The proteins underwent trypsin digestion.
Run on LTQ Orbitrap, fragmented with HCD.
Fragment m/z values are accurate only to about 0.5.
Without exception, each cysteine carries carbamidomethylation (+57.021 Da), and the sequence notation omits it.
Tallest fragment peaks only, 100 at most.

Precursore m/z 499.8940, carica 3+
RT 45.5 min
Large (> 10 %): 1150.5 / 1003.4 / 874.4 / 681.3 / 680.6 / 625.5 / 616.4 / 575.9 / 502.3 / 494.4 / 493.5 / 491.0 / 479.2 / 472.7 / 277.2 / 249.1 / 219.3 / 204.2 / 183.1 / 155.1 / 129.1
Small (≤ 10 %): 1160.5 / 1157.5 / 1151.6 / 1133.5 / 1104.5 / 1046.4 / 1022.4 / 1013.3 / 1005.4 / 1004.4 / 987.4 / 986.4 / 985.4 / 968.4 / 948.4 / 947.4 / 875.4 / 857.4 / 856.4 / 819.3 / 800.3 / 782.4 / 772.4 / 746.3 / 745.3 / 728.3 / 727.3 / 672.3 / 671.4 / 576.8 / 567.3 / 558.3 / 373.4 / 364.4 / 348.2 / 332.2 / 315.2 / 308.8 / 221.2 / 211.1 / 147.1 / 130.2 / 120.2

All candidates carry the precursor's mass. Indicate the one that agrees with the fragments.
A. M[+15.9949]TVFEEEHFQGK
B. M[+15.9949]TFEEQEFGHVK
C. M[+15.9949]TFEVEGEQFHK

The peptide is M[+15.9949]TVFEEEHFQGK (A).

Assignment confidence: 99%
Annotated peaks:
mz,ion
147.1,y(1)
204.2,y(2)
332.2,y(3)
479.2,y(4)
616.4,y(5)
308.8,y(5)^2
745.3,y(6)
373.4,y(6)^2
874.4,y(7)
1003.4,y(8)
502.3,y(8)^2
1150.5,y(9)
575.9,y(9)^2
625.5,y(10)^2
249.1,b(2)
348.2,b(3)
129.1,y(1)-H2O
315.2,y(3)-NH3
727.3,y(6)-H2O
728.3,y(6)-NH3
856.4,y(7)-H2O
857.4,y(7)-NH3
985.4,y(8)-H2O
986.4,y(8)-NH3
221.2,a(2)
120.2,Imm-F
746.3,y(6) M+1
875.4,y(7) M+1
987.4,y(8)-NH3 M+1
1004.4,y(8) M+1
1151.6,y(9) M+1